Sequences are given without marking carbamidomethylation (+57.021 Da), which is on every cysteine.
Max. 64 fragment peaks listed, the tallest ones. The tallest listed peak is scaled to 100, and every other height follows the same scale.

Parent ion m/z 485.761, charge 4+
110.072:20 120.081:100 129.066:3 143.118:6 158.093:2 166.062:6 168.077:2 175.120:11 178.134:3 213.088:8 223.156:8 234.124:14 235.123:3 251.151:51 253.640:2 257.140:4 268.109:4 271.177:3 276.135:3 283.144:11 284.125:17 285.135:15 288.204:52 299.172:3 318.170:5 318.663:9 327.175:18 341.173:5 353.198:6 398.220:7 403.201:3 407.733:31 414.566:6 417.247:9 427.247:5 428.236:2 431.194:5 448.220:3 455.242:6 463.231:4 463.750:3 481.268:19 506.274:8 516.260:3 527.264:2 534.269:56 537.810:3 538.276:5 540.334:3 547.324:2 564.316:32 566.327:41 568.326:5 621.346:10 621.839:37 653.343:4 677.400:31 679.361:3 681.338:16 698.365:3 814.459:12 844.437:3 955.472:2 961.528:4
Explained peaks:
* 175.12 = y1
* 288.20 = y2
* 417.25 = y3
* 564.32 = y4
* 677.40 = y5
* 814.46 = y6
* 407.73 = y6^2
* 961.53 = y7
* 481.27 = y7^2
* 537.81 = y8^2
* 566.33 = y9^2
* 251.15 = b2
* 463.23 = b4
* 534.27 = b5
* 681.34 = b6
* 341.17 = b6^2
* 158.09 = y1-NH3
* 271.18 = y2-NH3
* 621.35 = y10-H2O^2
* 621.84 = y10-NH3^2
* 516.26 = b5-H2O
* 223.16 = a2
* 506.27 = a5
* 653.34 = a6
* 213.09 = internal PD
* 257.14 = internal FH-CO
* 276.14 = internal FQ
* 284.13 = internal PDA
* 285.14 = internal FH
* 299.17 = internal QGL
* 398.22 = internal LFH
* 431.19 = internal PDAF
* 455.24 = internal GLFH
* 527.26 = internal HLFE
* 110.07 = immonium H
* 120.08 = immonium F
Match: LHPDAFQGLFHLFELR - confident, 99%
Modified residues: none
Formula: C93H134N24O22
Monoisotopic mass: 1939.0105 Da
Protein: Toll-like receptor 5 (TLR5, O60602)
Protein positions: 110-125
Species: Homo sapiens
Measured neutral mass: 1939.015 Da
Order taken from the database: L1-H2, P3-D4

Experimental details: Organism of origin: Homo sapiens. Spectra were acquired by HCD fragmentation.